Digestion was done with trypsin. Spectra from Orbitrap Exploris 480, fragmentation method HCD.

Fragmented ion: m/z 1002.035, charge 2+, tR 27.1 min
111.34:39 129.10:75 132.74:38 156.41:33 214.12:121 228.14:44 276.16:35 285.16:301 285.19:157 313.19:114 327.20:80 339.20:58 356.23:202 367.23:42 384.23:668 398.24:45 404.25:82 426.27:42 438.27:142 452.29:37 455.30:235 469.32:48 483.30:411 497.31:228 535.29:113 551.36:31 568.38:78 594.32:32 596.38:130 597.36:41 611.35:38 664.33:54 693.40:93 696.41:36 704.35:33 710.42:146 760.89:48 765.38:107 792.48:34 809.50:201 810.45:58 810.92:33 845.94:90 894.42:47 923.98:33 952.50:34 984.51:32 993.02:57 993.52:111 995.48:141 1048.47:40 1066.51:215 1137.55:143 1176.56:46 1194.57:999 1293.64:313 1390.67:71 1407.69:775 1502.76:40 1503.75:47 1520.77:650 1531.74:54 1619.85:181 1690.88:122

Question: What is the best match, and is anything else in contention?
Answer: VGGVAVINVGAATETEMKEK [0.99]

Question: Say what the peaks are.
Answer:
| m/z | ion |
|---|---|
| 129.10 | a2 |
| 214.12 | b3 |
| 228.14 | internal IN |
| 276.16 | y2 |
| 285.16 | internal GGVA |
| 285.19 | a4 |
| 313.19 | b4 |
| 327.20 | internal VIN |
| 356.23 | a5 |
| 384.23 | b5 |
| 398.24 | internal AVIN |
| 404.25 | y3 |
| 426.27 | internal VINV |
| 455.30 | a6 |
| 483.30 | b6 |
| 535.29 | y4 |
| 568.38 | a7 |
| 596.38 | b7 |
| 664.33 | y5 |
| 693.40 | b8-NH3 |
| 704.35 | y13²⁺ |
| 710.42 | b8 |
| 760.89 | y14²⁺ |
| 765.38 | y6 |
| 792.48 | b9-NH3 |
| 809.50 | b9 |
| 845.94 | y16²⁺ |
| 894.42 | y7 |
| 923.98 | y18²⁺ |
| 952.50 | y19²⁺ |
| 993.02 | precursor-H2O²⁺ |
| 993.52 | precursor-NH3²⁺ |
| 995.48 | y8 |
| 1066.51 | y9 |
| 1137.55 | y10 |
| 1176.56 | y11-H2O |
| 1194.57 | y11 |
| 1293.64 | y12 |
| 1390.67 | y13-NH3 |
| 1407.69 | y13 |
| 1502.76 | y14-H2O |
| 1503.75 | y14-NH3 |
| 1520.77 | y14 |
| 1619.85 | y15 |
| 1690.88 | y16 |